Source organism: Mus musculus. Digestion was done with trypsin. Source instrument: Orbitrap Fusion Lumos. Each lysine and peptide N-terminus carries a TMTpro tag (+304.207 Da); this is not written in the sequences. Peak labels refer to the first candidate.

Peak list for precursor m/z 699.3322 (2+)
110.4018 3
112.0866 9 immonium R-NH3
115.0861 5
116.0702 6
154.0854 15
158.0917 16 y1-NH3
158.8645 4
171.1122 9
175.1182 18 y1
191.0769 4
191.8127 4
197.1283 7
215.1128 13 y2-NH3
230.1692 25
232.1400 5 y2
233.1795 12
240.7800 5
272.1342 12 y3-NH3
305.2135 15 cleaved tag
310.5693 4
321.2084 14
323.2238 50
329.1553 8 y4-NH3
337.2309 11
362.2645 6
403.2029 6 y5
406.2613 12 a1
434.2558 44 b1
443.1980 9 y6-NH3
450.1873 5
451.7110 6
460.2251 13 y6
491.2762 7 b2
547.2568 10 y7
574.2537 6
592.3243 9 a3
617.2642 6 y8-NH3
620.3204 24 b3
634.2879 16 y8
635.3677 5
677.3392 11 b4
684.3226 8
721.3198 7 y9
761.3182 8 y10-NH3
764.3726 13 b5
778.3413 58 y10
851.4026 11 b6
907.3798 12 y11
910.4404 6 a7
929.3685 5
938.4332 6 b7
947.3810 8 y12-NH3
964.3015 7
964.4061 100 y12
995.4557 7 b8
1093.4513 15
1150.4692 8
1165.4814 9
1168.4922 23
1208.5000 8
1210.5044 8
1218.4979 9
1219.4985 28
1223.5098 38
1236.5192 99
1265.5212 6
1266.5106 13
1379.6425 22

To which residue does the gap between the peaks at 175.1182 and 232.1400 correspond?
A gap of 57.0218 fits glycine (G), residue mass 57.0215.

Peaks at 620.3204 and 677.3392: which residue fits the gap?
The match is glycine (G): gap 57.0188, residue mass 57.0215.

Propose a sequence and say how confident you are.
1. EGEGSSSGGGGGR: very strong, 99%

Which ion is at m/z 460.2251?
The peak at m/z 460.2251 is the ion y6, which here means the last 6 residues (GGGGGR), charge 1+.

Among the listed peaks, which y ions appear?
y1, y2, y5, y6, y7, y8, y9, y10, y11 and y12.